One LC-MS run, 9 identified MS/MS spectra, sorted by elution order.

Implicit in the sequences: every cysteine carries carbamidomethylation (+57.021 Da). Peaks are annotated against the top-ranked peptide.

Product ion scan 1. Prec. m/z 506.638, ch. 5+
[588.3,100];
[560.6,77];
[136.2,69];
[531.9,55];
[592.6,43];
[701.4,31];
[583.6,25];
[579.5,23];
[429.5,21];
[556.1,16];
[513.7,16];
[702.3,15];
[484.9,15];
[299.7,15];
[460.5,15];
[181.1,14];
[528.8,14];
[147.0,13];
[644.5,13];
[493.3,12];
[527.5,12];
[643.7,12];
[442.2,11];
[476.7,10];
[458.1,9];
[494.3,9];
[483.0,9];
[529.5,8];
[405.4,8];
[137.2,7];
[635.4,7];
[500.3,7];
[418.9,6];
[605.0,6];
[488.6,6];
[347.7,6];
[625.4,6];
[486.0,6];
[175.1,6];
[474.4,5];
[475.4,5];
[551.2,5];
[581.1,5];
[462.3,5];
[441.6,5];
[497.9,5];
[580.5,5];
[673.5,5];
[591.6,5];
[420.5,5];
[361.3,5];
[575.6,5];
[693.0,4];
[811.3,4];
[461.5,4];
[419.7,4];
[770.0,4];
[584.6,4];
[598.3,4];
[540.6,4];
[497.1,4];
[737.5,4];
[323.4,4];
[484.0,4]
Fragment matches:
136.2: immonium Y
701.4: y13²⁺
579.5: y11²⁺
513.7: y14³⁺
299.7: y5²⁺
528.8: y10²⁺
493.3: y9²⁺
643.7: y12²⁺
442.2: y4
175.1: y1
770.0: y14²⁺
598.3: y5
737.5: b12²⁺
Proposed peptide: YQDGRGQWHDETAQGSDRPVAR 0.99

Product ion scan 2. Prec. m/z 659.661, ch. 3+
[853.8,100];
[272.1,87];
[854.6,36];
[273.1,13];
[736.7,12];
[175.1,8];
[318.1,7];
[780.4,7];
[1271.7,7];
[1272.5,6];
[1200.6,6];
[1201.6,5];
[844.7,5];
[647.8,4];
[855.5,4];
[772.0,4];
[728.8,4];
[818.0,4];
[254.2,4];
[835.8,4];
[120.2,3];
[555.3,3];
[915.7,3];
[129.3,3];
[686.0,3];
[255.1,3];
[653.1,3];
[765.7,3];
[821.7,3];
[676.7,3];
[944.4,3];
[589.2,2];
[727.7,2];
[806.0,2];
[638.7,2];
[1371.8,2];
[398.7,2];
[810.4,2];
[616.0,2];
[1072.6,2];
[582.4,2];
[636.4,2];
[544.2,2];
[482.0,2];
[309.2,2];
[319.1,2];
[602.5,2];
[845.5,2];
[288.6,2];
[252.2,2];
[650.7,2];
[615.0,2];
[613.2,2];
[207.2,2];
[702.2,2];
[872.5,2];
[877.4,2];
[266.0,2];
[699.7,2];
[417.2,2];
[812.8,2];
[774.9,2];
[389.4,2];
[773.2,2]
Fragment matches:
853.8: b16²⁺
272.1: y2
736.7: y13²⁺
175.1: y1
318.1: b3-H2O
772.0: y14²⁺
254.2: y2-H2O
915.7: y17²⁺
821.7: y15²⁺
Proposed peptide: FSTVAGAKESPETERDPR 0.99

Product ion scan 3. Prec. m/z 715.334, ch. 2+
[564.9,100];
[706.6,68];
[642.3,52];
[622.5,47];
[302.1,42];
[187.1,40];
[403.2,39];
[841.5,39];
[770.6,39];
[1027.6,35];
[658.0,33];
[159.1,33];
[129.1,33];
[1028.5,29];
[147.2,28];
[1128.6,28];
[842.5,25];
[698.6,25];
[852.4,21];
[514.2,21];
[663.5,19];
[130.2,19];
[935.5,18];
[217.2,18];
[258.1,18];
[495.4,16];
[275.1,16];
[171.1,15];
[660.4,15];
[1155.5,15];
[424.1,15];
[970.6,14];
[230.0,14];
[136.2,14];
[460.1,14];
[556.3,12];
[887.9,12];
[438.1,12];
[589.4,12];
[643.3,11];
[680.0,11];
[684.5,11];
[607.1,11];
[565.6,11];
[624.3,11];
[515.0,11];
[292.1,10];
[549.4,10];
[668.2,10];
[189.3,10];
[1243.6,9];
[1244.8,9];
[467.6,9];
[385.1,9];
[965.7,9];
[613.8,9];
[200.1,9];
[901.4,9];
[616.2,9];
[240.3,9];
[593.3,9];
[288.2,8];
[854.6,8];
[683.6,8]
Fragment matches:
564.9: y10²⁺
706.6: p-H2O²⁺
622.5: y11²⁺
302.1: b3
187.1: b2
403.2: b4
841.5: y7
770.6: y6
1027.6: y9
658.0: y12²⁺
159.1: a2
129.1: y1-H2O
1028.5: y9 iso1
147.2: y1
1128.6: y10
842.5: y7 iso1
935.5: b9
495.4: y4
275.1: y2
660.4: b7
1155.5: b11
970.6: y8
136.2: immonium Y
460.1: b5
589.4: b6
624.3: y5-H2O
1243.6: y11
385.1: b4-H2O
Proposed peptide: DADTGEAKFGYQK 0.99

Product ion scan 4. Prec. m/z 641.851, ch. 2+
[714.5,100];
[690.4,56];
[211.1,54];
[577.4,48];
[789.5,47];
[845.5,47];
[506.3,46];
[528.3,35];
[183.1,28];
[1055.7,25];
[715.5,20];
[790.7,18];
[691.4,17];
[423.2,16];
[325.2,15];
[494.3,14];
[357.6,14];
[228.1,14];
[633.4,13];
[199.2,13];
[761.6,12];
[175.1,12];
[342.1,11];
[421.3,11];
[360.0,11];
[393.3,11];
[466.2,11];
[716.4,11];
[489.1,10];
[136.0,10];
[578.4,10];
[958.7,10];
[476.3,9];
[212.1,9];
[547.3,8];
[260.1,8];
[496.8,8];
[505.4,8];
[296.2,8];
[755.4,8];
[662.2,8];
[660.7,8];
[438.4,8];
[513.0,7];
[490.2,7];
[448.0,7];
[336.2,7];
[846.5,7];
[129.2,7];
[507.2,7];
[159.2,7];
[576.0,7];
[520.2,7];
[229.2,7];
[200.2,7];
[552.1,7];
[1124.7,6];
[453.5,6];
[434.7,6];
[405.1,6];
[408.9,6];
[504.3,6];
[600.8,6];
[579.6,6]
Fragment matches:
714.5: y7
211.1: b2-NH3
845.5: y8
528.3: y10²⁺
1055.7: y10
715.5: y7 iso1
423.2: y8²⁺
325.2: b3
357.6: y7²⁺
228.1: b2
175.1: y1
421.3: b4-NH3
958.7: y9
438.4: b4
846.5: y8 iso1
Proposed peptide: LNPLMPSQAGVR 0.90

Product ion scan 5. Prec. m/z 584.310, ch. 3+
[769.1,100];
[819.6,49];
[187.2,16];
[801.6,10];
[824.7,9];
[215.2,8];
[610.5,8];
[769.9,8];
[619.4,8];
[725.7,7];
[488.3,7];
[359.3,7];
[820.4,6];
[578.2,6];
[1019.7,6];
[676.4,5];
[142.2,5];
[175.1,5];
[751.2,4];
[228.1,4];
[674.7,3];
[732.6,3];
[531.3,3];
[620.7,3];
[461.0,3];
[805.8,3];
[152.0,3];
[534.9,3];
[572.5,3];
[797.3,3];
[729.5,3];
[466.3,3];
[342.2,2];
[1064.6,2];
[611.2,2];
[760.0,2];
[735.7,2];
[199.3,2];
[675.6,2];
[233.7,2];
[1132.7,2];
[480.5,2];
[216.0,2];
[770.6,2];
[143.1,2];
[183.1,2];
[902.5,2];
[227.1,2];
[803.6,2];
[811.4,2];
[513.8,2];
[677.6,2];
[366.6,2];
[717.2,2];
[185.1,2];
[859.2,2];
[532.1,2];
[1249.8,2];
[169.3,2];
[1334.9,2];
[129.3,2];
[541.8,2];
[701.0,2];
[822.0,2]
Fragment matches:
769.1: y13²⁺
819.6: y14²⁺
187.2: a2
215.2: b2
610.5: y10²⁺
619.4: y5
725.7: y12²⁺
488.3: y4
359.3: y3
1019.7: b9
175.1: y1
760.0: y13-H2O²⁺
1132.7: b10
Proposed peptide: LTSTERPYALMEAIR 0.99

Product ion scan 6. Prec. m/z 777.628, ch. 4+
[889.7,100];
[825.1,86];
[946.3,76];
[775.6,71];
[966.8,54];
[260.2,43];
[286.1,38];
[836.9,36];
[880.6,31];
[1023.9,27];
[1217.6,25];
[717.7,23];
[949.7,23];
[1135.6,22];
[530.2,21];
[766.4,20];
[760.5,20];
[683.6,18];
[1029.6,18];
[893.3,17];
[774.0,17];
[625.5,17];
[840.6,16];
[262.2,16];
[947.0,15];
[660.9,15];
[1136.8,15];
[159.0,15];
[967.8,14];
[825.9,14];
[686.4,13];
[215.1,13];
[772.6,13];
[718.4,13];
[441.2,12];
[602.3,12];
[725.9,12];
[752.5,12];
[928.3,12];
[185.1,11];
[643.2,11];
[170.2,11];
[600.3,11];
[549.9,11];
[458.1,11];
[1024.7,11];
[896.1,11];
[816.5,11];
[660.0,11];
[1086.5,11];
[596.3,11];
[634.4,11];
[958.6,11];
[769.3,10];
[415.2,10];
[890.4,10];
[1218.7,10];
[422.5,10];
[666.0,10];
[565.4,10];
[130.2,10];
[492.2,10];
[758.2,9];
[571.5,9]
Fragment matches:
889.7: y16²⁺
825.1: y15²⁺
946.3: y17²⁺
775.6: y14²⁺
260.2: y2
836.9: b14²⁺
880.6: y16-H2O²⁺
1217.6: b10
949.7: y8
1135.6: y10
1029.6: b8
1136.8: y10 iso1
686.4: b5
1086.5: b9
1218.7: b10 iso1
666.0: b11²⁺
Proposed peptide: WKEIELDDGMIEVDDAIDANGKQFDLK 0.99

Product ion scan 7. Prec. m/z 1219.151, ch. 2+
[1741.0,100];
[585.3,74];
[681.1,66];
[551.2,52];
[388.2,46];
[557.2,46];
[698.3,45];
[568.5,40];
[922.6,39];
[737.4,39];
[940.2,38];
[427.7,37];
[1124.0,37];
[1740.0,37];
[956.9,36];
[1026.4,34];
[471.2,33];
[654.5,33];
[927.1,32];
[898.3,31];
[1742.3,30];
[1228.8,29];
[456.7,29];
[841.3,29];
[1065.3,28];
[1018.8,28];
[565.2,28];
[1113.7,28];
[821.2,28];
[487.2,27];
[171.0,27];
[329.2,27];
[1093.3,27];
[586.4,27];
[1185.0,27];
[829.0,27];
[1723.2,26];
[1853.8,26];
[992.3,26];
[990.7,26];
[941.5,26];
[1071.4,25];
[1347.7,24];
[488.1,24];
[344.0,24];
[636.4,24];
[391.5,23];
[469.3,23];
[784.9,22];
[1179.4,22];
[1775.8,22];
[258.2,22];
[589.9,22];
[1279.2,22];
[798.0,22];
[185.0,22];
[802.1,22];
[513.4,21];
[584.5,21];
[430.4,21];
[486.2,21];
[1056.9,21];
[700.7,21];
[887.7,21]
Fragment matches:
585.3: b6
388.2: y4
557.2: a6
698.3: b7
1740.0: y17
927.1: y18²⁺
1228.8: y12
1113.7: y11
487.2: y5
586.4: b6 iso1
344.0: a4
469.3: b5-NH3 or y5-H2O
185.0: b2-NH3
486.2: b5
Proposed peptide: NSGLNVIPADDLDDAAQKIVAAVK 0.90

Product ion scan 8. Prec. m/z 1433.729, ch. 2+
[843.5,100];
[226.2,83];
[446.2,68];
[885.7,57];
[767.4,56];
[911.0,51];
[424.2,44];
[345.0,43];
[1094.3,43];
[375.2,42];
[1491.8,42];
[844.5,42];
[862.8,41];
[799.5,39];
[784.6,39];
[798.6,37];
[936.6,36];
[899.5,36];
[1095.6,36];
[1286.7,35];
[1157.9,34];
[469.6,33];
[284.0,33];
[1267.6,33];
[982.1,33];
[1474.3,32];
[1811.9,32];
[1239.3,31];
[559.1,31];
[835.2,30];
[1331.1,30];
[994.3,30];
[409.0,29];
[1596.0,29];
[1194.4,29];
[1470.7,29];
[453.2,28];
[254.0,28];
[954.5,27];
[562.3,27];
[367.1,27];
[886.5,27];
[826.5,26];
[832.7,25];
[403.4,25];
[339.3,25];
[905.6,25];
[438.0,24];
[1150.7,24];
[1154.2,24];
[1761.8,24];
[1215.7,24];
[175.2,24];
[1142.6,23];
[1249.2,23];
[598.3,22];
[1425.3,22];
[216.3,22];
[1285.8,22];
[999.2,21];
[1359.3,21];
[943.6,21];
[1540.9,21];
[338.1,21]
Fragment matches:
843.5: y8
446.2: b4
767.4: b7-NH3
345.0: b3
844.5: y8 iso1
784.6: b7
1095.6: b11-NH3
1157.9: y10
1267.6: y12-H2O
1811.9: y18
954.5: y9-NH3
562.3: y5
826.5: y8-NH3
175.2: y1
216.3: b2
1285.8: y12
1540.9: y15
Proposed peptide: TNETPQILASGDVAAIGAWQPIAGQAMR 0.90

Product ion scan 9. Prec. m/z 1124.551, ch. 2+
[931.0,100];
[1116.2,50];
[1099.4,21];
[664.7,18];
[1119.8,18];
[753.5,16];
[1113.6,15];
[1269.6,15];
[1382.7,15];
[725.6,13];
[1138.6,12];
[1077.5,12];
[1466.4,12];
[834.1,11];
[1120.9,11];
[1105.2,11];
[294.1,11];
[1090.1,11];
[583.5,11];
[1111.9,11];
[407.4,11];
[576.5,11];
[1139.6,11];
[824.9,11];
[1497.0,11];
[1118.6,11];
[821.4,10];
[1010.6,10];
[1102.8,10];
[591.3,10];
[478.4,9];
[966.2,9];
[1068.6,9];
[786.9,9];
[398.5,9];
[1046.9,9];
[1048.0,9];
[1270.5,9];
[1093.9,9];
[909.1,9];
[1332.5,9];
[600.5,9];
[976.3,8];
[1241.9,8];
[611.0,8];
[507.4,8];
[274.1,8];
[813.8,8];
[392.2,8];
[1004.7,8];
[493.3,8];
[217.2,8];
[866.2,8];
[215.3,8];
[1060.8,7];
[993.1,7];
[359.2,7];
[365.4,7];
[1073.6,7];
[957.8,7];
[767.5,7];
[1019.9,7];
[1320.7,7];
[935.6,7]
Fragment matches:
753.5: b8
1269.6: y11
1382.7: y12
725.6: a8
1138.6: y10
583.5: b6
407.4: y3
1139.6: y10 iso1
478.4: y4
1270.5: y11 iso1
274.1: a3
217.2: a2
Proposed peptide: MLGSPPVAIIMGSQSDWATMR 0.90

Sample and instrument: The sample was taken from Methylorubrum extorquens PA1. The sample: strain: PA1; material: bacterial cells; setting: in planta (Arabidopsis thaliana phyllosphere). Proteolysis was carried out with trypsin. Which instrument and fragmentation? Orbitrap Fusion and HCD. The fragment scans are low resolution (about ±0.5 m/z).